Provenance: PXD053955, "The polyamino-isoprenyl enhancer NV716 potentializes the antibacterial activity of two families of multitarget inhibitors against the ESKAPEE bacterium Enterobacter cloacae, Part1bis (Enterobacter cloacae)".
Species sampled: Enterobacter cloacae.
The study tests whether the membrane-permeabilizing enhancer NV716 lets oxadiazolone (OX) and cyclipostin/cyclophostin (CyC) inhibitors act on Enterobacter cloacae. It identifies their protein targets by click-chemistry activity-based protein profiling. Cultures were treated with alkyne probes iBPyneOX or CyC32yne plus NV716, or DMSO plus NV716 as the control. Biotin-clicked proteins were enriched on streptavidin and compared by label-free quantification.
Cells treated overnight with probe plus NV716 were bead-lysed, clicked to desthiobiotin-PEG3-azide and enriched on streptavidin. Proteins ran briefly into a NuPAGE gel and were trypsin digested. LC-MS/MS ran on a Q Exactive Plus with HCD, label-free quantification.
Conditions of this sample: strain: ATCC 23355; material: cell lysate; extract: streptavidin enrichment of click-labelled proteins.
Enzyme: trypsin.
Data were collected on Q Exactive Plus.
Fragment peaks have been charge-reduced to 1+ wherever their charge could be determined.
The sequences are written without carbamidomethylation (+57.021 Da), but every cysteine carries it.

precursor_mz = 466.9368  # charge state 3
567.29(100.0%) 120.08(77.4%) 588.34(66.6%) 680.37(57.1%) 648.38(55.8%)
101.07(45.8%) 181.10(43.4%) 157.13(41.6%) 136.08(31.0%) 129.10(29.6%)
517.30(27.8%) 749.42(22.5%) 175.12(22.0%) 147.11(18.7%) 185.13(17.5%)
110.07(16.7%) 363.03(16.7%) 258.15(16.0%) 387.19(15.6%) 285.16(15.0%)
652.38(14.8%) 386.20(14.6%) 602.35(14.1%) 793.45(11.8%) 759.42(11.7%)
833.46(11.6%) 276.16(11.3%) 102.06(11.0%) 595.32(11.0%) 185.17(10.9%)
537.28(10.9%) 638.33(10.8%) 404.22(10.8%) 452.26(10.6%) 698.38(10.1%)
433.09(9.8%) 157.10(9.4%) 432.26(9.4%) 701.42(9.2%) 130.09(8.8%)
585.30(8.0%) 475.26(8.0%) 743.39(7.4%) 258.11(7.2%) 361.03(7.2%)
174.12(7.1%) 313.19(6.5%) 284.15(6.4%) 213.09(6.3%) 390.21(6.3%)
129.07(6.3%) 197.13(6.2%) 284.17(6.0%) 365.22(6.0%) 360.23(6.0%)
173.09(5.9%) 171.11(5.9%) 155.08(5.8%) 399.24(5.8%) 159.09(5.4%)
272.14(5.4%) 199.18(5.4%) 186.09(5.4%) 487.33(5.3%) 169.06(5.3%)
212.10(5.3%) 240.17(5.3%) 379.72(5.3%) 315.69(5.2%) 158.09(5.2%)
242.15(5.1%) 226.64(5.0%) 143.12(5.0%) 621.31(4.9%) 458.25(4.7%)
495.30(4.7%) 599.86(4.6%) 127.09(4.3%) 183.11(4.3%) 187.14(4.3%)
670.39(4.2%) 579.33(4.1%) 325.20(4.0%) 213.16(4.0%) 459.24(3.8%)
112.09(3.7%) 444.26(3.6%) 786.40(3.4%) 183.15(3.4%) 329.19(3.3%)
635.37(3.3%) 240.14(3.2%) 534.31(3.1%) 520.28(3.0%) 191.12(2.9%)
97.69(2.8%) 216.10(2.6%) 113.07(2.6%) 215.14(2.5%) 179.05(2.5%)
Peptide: EALRDLLALQEK 0.99
Modifications: none
Theoretical neutral mass: 1397.7878 Da
Explained intensity: 42%
Bonds covered: 8 of 11
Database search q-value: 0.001
From protein: Chromosomal replication initiator protein DnaA (dnaA, A0A3R9ANH0)
Taxon: Enterobacter cloacae
Measured neutral mass: 1397.789 Da
Order not shown by the fragments: E1-A2, L3-D5
Labelled peaks:
101.07 Imm-Q
102.06 a1
112.09 Imm-R-NH3
129.10 y1-H2O
130.09 y1-NH3
147.11 y1
173.09 a2
226.64 b4-H2O^2
258.15 y2-H2O
276.16 y2
284.15 b5-H2O^2
313.19 internal ALQ
386.20 y3-H2O
387.19 y3-NH3
399.24 y7-NH3^2
404.22 y3
452.26 b4-H2O
517.30 y4
567.29 b5-H2O
585.30 b5
588.34 y5
599.86 y10^2
670.39 a6
680.37 b6-H2O
698.38 b6
701.42 y6
793.45 b7-H2O